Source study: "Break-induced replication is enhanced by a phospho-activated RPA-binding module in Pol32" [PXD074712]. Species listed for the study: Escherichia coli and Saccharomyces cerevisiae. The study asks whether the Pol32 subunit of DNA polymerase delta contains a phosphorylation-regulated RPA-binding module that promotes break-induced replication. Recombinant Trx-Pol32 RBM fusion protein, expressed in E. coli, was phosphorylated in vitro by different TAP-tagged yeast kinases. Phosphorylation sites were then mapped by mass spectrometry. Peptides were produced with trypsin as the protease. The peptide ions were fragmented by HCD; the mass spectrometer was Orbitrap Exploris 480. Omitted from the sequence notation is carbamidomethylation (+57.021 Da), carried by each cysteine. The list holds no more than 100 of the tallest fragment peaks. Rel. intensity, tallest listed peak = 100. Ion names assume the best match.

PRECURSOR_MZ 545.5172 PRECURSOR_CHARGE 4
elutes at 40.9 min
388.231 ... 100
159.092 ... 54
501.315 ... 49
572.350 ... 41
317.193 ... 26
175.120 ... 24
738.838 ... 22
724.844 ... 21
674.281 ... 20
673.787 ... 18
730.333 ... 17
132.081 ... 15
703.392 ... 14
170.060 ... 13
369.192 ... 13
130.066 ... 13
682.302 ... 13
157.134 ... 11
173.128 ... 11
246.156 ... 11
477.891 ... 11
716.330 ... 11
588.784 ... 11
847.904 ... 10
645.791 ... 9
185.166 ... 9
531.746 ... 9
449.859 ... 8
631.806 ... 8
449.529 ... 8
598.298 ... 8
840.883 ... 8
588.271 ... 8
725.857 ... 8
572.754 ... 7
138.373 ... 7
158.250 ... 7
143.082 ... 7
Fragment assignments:
- 175.120: y1
- 246.156: y2
- 317.193: y3
- 388.231: y4
- 501.315: y5
- 572.350: y6
- 703.392: y7
- 682.302: b12++
- 738.838: b13++
- 369.192: b3-H2O
- 673.787: b12-NH3++
- 143.082: internal AA
- 159.092: immonium W
Interpretation: WSLVGEHNMHN(+0.98)GLMAIAAAR, moderate; WSLVGEHN(+0.98)MHNGLMAIAAAR, very weak
Protein match: UDP-N-acetylmuramate--L-alanyl-gamma-D-glutamyl-meso-2,6-diaminoheptandioate ligase (mpl, P37773) | Position in protein: 273-292 | Protein's organism: Escherichia coli